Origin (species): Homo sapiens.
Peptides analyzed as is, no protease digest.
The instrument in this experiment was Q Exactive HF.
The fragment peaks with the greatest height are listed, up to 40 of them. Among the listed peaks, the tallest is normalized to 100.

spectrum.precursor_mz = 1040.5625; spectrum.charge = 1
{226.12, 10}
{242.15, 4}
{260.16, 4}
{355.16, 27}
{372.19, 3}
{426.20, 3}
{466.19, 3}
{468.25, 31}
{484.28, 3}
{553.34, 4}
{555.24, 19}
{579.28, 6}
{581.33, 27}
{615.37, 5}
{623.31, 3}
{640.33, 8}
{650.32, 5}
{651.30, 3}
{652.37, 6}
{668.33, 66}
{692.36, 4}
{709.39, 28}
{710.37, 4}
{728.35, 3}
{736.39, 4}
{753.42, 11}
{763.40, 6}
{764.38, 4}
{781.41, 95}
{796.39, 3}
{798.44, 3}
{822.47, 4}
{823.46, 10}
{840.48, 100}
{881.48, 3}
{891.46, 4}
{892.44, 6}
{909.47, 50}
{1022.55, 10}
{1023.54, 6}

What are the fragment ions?
260.16 y(2) +QL; 615.37 y(5) +ELL; 840.48 y(7) +PQ; 426.20 b(4); 555.24 b(5) +E; 668.33 b(6) +L; 781.41 b(7) +L; 909.47 b(8) +Q; 242.15 y(2)-H2O; 822.47 y(7)-H2O; 823.46 y(7)-NH3; 650.32 b(6)-H2O; 651.30 b(6)-NH3; 763.40 b(7)-H2O; 764.38 b(7)-NH3; 891.46 b(8)-H2O; 892.44 b(8)-NH3; 640.33 a(6); 753.42 a(7); 881.48 a(8); 1022.55 p-H2O; 1023.54 p-NH3; 226.12 internal PQ; 355.16 internal EPQ; 468.25 internal PQEL; 484.28 internal QELL; 581.33 internal PQELL; 709.39 internal PQELLQ

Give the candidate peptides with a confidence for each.
AEPQELLQL
Match confidence: very high, 99%
Not ruled out: none found

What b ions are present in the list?
b4, b5, b6, b7 and b8.

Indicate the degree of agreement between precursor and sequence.
The error is +0.2 ppm, given a calculated m/z of 1040.5623.